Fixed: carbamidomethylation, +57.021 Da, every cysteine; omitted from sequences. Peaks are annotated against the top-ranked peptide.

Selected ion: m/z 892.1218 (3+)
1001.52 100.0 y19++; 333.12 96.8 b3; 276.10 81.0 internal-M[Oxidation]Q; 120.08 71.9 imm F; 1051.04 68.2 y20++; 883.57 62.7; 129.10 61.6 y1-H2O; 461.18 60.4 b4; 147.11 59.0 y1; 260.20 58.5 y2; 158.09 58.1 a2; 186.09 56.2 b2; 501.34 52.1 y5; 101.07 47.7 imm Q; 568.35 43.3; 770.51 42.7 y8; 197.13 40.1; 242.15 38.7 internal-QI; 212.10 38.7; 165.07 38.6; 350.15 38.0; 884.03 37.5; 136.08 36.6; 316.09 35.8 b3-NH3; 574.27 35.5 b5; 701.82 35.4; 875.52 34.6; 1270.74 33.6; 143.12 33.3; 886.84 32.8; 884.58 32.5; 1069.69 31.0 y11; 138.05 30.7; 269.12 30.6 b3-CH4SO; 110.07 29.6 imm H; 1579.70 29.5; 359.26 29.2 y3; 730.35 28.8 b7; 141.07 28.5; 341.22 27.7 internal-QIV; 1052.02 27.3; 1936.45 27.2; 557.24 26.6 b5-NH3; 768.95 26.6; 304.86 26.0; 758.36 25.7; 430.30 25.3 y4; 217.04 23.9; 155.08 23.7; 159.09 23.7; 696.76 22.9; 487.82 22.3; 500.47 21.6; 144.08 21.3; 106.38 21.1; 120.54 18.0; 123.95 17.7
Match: NAM[Oxidation]QIVGFM[Oxidation]DHEAESVLAVVAAVLK
Estimated confidence: 99%
Modifications: oxidation on M3 and oxidation on M9 | Molecular formula: C117H192N30O37S2 | Monoisotopic mass: 2673.3506 Da | Cleavages seen: 13 of 24 | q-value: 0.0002 | Protein match: Unconventional myosin-Ib (MYO1B, O43795) | Protein positions: 256-280

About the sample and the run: Species sampled: Homo sapiens. Conditions of this sample: strain: U2OS; material: cells; genotype: stable expression of 3xFlag-tagged C3orf33; treatment: anti-Flag affinity purification; medium: DMEM high glucose with 10% FBS; extract: anti-Flag bead eluate (3xFlag peptide competition). Digestion protease: trypsin. Spectra were acquired on Q Exactive.